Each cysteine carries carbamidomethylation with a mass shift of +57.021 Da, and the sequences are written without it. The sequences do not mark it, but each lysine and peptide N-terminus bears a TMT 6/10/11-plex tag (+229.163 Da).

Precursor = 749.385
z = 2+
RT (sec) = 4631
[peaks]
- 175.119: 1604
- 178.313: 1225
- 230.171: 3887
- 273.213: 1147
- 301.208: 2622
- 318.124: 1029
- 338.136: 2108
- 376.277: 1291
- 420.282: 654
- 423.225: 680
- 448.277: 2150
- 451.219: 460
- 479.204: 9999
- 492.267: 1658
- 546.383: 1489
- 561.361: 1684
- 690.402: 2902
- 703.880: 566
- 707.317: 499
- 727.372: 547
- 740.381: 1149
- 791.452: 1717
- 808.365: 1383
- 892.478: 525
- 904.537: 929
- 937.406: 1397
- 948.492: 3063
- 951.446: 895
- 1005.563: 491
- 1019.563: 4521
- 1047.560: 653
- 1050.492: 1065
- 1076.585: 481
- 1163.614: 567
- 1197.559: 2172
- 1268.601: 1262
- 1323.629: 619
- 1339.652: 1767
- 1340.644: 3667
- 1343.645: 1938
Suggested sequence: AFLETLDGSCR
Estimated probability: 99%
Chemical formula: C61[13C]4H105N16[15N]O21S
Intensity explained: 64%
Residues whose order the peaks leave open: none
Ion assignments: y1 = 175.119, intact tag = 230.171, a1 = 273.213, b1 = 301.208, y2-NH3 = 318.124, a2 = 420.282, b2 = 448.277, y4 = 479.204, b3 = 561.361, b4 = 690.402, y6 = 707.317, precursor-H2O²⁺ = 740.381, b5 = 791.452, y7 = 808.365, b6 = 904.537, y8 = 937.406, b7 = 1019.563, y9 = 1050.492, b8 = 1076.585, b9 = 1163.614, y10 = 1197.559
Further peaks fit a co-eluting peptide: FDIACDGLK (2+), giving y1 = 376.277, b2 = 492.267, y3 = 546.383, y6 = 892.478, b6 = 951.446, y7 = 1005.563

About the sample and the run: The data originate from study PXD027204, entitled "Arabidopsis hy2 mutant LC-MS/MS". The sample was sourced from Arabidopsis thaliana. Enzyme: trypsin. Fragmentation: HCD; instrument: Orbitrap Fusion Lumos.